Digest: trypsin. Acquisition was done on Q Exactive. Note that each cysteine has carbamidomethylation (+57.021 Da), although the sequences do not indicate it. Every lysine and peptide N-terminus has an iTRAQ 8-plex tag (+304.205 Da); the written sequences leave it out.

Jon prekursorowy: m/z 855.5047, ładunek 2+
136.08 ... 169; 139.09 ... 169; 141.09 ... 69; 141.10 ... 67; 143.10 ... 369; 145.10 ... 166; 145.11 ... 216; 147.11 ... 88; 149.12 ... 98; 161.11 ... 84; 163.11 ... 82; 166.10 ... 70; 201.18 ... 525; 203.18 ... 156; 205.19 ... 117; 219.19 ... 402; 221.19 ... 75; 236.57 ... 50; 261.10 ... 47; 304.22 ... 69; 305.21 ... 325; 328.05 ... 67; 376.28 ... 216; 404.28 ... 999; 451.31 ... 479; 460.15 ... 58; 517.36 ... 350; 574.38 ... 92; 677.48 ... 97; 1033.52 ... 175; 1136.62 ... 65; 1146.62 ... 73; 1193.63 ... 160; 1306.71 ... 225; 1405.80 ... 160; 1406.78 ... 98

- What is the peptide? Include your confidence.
  VLGPCSDILK
Conf.: very high

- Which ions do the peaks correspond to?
  305.21 is intact tag | 376.28 is a1 | 404.28 is b1 | 451.31 is y1 | 460.15 is int(PCSD) | 517.36 is b2 | 574.38 is b3 | 677.48 is y3 | 1033.52 is b7 | 1136.62 is y7 | 1146.62 is b8 | 1193.63 is y8 | 1306.71 is y9

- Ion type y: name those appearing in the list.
  y1, y3, y7, y8 and y9.

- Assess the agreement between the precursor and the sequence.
  The calculated m/z equals 855.5076; accordingly, the error equals -3.4 ppm.

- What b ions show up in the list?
  b1, b2, b3, b7 and b8.